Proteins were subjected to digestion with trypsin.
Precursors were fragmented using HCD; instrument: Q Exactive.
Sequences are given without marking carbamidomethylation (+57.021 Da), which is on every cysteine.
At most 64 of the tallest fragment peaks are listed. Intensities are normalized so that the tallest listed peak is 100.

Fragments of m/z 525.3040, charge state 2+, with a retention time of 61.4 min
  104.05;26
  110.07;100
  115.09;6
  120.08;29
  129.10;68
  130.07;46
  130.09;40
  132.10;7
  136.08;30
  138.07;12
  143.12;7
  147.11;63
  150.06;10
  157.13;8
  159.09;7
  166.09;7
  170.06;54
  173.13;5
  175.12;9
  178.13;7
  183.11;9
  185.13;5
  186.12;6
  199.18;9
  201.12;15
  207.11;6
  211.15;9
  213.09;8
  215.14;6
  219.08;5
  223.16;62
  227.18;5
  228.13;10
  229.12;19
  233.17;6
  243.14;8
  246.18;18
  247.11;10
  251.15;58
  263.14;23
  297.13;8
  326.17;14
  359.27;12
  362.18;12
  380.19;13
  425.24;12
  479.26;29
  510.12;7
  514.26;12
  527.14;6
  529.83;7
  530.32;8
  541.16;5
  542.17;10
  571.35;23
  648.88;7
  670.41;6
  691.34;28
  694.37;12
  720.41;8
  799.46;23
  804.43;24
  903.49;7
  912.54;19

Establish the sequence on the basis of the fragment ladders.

The neutral mass calculated from the precursor m/z 525.3040 and charge 2+ is 1048.593 Da.

From a start of water plus a proton (19.018), the y ions read from the C-terminal end:
y1 147.11: +128.09 = K
y2 246.18: +99.07 = V
y3 359.27: +113.09 = L/I
y5 571.35: +212.08 = perhaps D + P (order unknown)
y6 670.41: +99.06 = V
y7 799.46: +129.05 = E
y8 912.54: +113.08 = L/I
Remainder from the last y ion to MH+: 137.06 = H

b series, read from the N-terminus, beginning at a proton (1.007):
b2 251.15: +250.14 = perhaps H + L/I (order unknown)
b3 380.19: +129.04 = E
b4 479.26: +99.07 = V
b6 691.34: +212.08 = perhaps D + P (order unknown)
b7 804.43: +113.09 = L/I
b8 903.49: +99.06 = V
Spacing between the final b ion and MH+ minus water: 128.10 = K

These steps get as far as HLEV<212.08>LVK, leaving the gaps open. Any L could be I.

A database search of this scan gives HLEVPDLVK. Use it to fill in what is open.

PD accounts for the 212.08 gap (calc. 212.080).
Calculated mass 1048.592 Da; observed 1048.593 Da.

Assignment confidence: high, 99%
Fragment matches: 110.07 immonium H | 129.10 y1-18 | 130.09 y1-17 | 147.11 y1 | 201.12 internal-EV-28 | 213.09 internal-PD | 215.14 internal-LE-28 | 223.16 a2 | 229.12 internal-EV | 243.14 internal-LE | 246.18 y2 | 251.15 b2 | 326.17 internal-EVP | 359.27 y3 | 362.18 b3-18 | 380.19 b3 | 425.24 internal-VPDL | 479.26 b4 | 571.35 y5 | 670.41 y6 | 691.34 b6 | 799.46 y7 | 804.43 b7 | 903.49 b8 | 912.54 y8